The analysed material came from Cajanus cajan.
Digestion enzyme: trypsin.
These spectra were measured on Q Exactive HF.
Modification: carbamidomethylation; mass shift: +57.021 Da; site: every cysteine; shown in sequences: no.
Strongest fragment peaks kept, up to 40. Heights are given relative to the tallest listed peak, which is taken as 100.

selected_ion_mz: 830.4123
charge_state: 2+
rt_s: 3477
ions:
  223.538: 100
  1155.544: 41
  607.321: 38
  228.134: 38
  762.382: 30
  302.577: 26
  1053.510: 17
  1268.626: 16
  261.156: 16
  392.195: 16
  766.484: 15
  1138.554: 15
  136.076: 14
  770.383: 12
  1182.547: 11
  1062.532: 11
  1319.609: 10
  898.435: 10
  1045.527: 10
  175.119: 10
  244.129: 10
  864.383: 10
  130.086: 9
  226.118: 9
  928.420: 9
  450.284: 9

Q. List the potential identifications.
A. LNIHEYQGAELMNK
Match confidence: 99%

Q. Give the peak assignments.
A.
1155.544: b_10
607.321: b_5
228.134: b_2
762.382: y_7
1053.510: y_9
1268.626: b_11
261.156: y_2
392.195: y_3
136.076: immonium Y
770.383: b_6
1182.547: y_10
1319.609: y_11
898.435: b_7
244.129: y_2-NH3
130.086: y_1-NH3